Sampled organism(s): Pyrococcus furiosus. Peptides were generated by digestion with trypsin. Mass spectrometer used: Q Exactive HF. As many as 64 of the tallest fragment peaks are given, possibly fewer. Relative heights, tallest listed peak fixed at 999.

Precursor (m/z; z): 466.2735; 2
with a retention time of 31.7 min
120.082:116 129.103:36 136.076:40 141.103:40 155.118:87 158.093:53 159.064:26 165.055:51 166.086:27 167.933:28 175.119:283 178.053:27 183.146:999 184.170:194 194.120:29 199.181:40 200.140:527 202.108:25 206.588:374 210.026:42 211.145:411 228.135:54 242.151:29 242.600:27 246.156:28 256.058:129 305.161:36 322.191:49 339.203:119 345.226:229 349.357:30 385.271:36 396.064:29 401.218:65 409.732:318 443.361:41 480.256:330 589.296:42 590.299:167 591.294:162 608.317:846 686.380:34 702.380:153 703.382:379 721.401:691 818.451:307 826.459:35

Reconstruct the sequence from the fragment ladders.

For precursor m/z 466.2735 and charge 2+: neutral mass 930.532 Da.

y-ion ladder, read starting at the C-terminus, from H2O plus a proton (19.018):
y1 175.119: +156.101 = R
y2 322.191: +147.072 = F
y4 480.256: +158.065 = perhaps A + S, or G + T (order unknown)
y5 608.317: +128.061 = Q
y6 721.401: +113.084 = L/I
y7 818.451: +97.050 = P
The last y ion falls 113.09 short of MH+, which corresponds to L/I

That gives LPLQ{158.065}FR; these steps do not settle the rest. Mass does not tell L from I, so L stands for either.

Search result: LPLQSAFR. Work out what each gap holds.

158.065: SA, 158.069 by calculation
The peptide's calculated mass is 930.529 Da.

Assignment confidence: very strong
Matched peaks: y1 (175.12); y2 (322.19); y4 (480.26); y5 (608.32); y6 (721.40); y7 (818.45); y7++ (409.73); b2 (211.15); y1-NH3 (158.09); y2-NH3 (305.16); y5-H2O (590.30); y5-NH3 (591.29); y6-H2O (703.38); y7-NH3++ (401.22); internal LQ (242.15); internal PLQ (339.20); imm. F (120.08)